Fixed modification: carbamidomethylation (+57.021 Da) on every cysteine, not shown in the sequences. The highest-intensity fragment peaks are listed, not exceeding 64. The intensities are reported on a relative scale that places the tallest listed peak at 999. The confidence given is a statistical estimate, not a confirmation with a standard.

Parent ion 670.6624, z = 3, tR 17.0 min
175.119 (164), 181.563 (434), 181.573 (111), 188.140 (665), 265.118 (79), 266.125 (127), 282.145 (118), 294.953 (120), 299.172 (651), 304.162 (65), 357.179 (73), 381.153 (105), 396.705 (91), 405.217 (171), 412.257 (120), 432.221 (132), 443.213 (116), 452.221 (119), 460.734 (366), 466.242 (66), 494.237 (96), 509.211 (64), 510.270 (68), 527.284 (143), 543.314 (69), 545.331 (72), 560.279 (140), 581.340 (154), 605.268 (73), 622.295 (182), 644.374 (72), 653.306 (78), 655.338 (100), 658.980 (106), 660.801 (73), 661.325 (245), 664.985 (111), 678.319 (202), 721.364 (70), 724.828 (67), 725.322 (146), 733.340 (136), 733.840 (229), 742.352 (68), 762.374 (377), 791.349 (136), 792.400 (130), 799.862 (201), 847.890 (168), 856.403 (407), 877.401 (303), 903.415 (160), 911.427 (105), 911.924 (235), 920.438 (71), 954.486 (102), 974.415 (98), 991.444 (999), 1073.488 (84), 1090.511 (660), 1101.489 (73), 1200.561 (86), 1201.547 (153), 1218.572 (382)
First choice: K[Acetyl]QIDQHQVNDTTQQER - very strong, 98%
Modified residues: acetylation on K1
Cleavages seen: 15 of 15
Protein's organism: Saccharomyces cerevisiae
Measured neutral mass: 2008.965 Da
Order not shown by the fragments: none
Explained peaks:
175.12	y1
266.13	int(QH)
282.15	b2-NH3
299.17	b2
304.16	y2
357.18	int(QID)
381.15	int(DQH)
396.71	b6^2
412.26	b3
432.22	y3
452.22	b7-NH3^2
460.73	b7^2
494.24	int(IDQH)
509.21	int(DQHQ)
510.27	b8^2
527.28	b4
560.28	y4
655.34	b5
661.33	y5
664.99	precursor-NH3^3
678.32	y11^2
733.34	y12-H2O^2
733.84	y12-NH3^2
742.35	y12^2
762.37	y6
791.35	y13-NH3^2
792.40	b6
799.86	y13^2
847.89	y14-NH3^2
856.40	y14^2
877.40	y7
911.43	y15-H2O^2
911.92	y15-NH3^2
920.44	y15^2
974.42	y8-NH3
991.44	y8
1073.49	y9-NH3
1090.51	y9
1200.56	y10-H2O
1201.55	y10-NH3
1218.57	y10

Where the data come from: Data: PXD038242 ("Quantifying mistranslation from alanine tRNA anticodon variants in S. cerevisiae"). Sample: Saccharomyces cerevisiae. Bead-beating lysis, reduction/alkylation, LysC digestion (or Sulfo-NHS acetylation plus trypsin for Lys variants), C18 stage-tip desalting; C18 nanoLC 95-min gradient, Orbitrap Eclipse data-dependent HCD MS/MS. Sample conditions: material: cells; medium: medium lacking leucine and uracil. Proteins were subjected to digestion with trypsin. Data were collected with HCD fragmentation on Orbitrap Eclipse.